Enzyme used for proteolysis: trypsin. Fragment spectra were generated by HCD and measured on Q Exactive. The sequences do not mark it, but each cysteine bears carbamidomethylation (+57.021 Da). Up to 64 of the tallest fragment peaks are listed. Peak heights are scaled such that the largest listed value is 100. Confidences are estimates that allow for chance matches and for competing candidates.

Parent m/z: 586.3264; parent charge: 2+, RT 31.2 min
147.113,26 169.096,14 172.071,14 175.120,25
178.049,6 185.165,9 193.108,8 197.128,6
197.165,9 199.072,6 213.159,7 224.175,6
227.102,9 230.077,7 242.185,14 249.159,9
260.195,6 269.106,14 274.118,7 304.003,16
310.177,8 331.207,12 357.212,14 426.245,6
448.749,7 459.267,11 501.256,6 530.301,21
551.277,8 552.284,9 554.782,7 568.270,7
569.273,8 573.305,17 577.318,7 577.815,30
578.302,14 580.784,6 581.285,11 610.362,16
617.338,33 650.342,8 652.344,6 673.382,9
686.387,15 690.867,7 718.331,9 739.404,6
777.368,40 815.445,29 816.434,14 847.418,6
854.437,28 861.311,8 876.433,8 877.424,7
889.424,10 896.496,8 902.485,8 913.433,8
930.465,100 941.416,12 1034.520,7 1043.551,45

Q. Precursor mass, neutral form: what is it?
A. Taking the proton mass 1.00728 off the m/z and then multiplying by 2 gives 1170.638 Da.

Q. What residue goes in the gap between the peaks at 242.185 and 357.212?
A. A gap of 115.027 fits aspartate (D), residue mass 115.027.

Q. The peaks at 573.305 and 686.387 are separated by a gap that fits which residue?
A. The step is 113.082; leucine or isoleucine (L/I) has residue mass 113.084 and matches it.

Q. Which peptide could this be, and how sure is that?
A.
  KIDEINNGLR: 99%

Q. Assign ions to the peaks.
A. 175.120 -> y1 | 224.175 -> b2-H2O | 242.185 -> b2 | 357.212 -> b3 | 459.267 -> y4 | 573.305 -> y5 | 577.318 -> prec-H2O 2+ | 577.815 -> prec-NH3 2+ | 686.387 -> y6 | 815.445 -> y7 | 913.433 -> y8-NH3 | 930.465 -> y8 | 1043.551 -> y9

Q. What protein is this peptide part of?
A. Nesprin-2 (SYNE2, F1MF78), residues 3698 to 3707.

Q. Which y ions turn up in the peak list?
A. y1, y4, y5, y6, y7, y8 and y9.